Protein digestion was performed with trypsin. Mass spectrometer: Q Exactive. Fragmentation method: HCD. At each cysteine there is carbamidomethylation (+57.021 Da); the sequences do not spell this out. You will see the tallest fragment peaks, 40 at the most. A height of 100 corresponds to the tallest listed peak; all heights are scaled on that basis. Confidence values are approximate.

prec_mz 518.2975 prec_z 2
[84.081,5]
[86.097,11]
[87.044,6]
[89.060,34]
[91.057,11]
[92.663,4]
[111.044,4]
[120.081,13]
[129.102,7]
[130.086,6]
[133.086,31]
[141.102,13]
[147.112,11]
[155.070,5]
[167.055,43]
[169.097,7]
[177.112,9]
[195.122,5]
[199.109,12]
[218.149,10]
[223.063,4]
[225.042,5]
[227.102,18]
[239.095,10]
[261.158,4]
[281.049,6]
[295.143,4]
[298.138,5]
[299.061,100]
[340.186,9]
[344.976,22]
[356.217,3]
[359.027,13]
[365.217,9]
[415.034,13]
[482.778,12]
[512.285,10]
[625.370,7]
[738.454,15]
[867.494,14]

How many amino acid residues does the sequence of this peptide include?
Length: 9 residues.

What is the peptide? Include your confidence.
APELLFFAK
Est. probability: 0.99
Also possible: none in contention

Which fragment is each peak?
[(147.112, "y1"), (218.149, "y2"), (365.217, "y3"), (512.285, "y4"), (625.370, "y5"), (738.454, "y6"), (867.494, "y7"), (482.778, "y8^2+"), (169.097, "b2"), (298.138, "b3"), (129.102, "y1-H2O"), (130.086, "y1-NH3"), (141.102, "a2"), (340.186, "internal PEL"), (356.217, "internal ELL"), (84.081, "imm K-NH3"), (86.097, "imm L/I"), (120.081, "imm F")]

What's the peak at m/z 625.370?
m/z 625.370 is due to y5, that is, the last 5 residues (LFFAK), charge 1+.

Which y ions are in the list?
y1, y2, y3, y4, y5, y6, y7 and y8.

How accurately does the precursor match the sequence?
The theoretical value, m/z 518.2973, yields a relative error of +0.4 ppm.